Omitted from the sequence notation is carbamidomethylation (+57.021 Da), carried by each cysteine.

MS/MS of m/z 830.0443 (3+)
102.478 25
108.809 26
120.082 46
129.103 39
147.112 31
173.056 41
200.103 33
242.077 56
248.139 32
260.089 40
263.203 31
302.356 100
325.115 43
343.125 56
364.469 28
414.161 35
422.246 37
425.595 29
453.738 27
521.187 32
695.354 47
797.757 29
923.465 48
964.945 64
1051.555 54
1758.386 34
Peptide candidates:
- DGSTAQFEEDEEVKEVSWFQK: 90%
Elemental formula: C109H158N26O41 | Precursor mass error: +1.3 ppm | Matched intensity: 62% | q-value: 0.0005 | Protein match: Endoplasmic reticulum membrane protein complex subunit 10 (EMC10, Q12025) | Taxon: Saccharomyces cerevisiae | Neutral mass: 2487.111 Da | Order not shown by the fragments: D1-G2, T4-Q6, F7-V13, E15-V16, S17-W18, F19-Q20
Interpreted peaks: 120.082 = imm F | 129.103 = y1-H2O | 147.112 = y1 | 173.056 = b2 | 200.103 = internal-AQ | 242.077 = b3-H2O | 260.089 = b3 | 343.125 = b4-H2O | 414.161 = b5-H2O | 422.246 = y3 | 521.187 = internal-FEED | 695.354 = y5 | 923.465 = y7 | 964.945 = y15^2 | 1051.555 = y8

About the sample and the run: The sample material stems from Saccharomyces cerevisiae. Recorded for this sample: material: isolated mitochondria; extract: digitonin-solubilised protein complexes, blue native gel slice; fraction: gel slice 113. The proteins had been digested by trypsin. Instrument of acquisition: Orbitrap Exploris 480.